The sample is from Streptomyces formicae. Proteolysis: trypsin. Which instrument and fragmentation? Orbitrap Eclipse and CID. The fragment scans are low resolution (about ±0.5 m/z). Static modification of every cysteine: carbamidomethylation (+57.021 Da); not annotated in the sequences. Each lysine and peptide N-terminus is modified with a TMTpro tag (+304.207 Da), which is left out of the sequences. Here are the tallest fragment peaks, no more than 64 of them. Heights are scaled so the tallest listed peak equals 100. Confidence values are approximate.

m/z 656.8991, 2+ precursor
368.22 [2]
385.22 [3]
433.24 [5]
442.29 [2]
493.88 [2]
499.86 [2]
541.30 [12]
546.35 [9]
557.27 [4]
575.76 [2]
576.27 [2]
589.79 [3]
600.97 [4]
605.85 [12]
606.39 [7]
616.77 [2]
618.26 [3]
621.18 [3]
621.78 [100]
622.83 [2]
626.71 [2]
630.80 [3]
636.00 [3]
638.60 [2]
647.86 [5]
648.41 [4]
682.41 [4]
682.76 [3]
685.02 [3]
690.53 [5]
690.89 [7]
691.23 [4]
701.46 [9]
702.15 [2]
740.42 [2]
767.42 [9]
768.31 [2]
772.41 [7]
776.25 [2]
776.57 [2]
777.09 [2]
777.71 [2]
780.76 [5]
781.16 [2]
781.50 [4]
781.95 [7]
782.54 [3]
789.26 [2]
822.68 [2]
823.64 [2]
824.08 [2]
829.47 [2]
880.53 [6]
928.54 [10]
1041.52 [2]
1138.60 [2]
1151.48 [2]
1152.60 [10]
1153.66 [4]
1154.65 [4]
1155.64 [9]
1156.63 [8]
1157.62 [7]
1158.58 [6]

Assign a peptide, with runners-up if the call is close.
QLPEGVPLR (secure)

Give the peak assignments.
368.22  y3-NH3
385.22  y3
433.24  b1
541.30  y5
546.35  b2
647.86  precursor-H2O^2
767.42  y7
768.31  y7 isotope
772.41  b4
829.47  b5
880.53  y8
928.54  b6
1138.60  b8

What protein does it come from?
Putative membrane protein (KY5_7092c, A0A291QJW4), residues 166 to 174.

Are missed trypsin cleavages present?
Zero missed sites.